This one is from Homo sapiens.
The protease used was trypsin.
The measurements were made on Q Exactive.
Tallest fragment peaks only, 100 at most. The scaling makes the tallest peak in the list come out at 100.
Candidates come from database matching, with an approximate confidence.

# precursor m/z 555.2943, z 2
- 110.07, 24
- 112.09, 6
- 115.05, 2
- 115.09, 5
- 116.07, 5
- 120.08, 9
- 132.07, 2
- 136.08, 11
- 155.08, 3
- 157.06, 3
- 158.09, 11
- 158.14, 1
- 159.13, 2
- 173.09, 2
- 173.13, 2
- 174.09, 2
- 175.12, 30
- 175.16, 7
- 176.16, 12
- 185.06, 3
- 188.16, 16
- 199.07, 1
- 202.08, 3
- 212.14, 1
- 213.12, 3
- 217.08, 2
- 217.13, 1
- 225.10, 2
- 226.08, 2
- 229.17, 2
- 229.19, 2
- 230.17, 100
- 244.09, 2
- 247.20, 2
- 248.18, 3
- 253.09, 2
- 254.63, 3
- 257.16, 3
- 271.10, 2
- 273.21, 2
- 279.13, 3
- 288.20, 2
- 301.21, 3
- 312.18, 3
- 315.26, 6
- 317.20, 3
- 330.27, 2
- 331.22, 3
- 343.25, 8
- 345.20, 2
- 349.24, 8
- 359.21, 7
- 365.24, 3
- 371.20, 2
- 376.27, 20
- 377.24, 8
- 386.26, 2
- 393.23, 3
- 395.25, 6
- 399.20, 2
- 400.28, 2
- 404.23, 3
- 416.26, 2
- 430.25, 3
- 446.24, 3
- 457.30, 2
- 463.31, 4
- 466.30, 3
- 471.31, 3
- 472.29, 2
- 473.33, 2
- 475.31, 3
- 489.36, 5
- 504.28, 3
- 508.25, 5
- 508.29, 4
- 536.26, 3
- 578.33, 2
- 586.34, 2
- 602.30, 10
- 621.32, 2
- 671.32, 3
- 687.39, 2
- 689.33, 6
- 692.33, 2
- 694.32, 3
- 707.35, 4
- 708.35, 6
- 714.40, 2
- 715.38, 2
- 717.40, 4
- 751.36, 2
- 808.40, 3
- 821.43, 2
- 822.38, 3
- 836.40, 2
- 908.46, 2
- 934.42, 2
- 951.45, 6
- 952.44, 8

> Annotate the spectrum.
y1+ +R at 175.12, y4+ +SFV at 508.29, y7+ +AGN(+0.98) at 751.36, b1+ +(+229.16)-E at 359.21, b2+ +A at 430.25, b4+ +GN(+0.98) at 602.30, b5+ +S at 689.33, b6+ +F at 836.40, y1-NH3+ at 158.09, y2-NH3+ at 257.16, y3-NH3+ at 404.23, b5-H2O+ at 671.32, a1+ at 331.22, a6+ at 808.40, imm(R-NH3) at 112.09, imm(F) at 120.08, cleaved tag at 230.17

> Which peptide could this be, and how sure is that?
(+229.16)-EAGN(+0.98)SFVR [0.98]

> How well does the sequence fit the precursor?
Calc. m/z 555.2931, error +2.2 ppm.

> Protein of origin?
1-phosphatidylinositol 4,5-bisphosphate phosphodiesterase delta-3 (PLCD3, Q8N3E9), residues 569 to 576.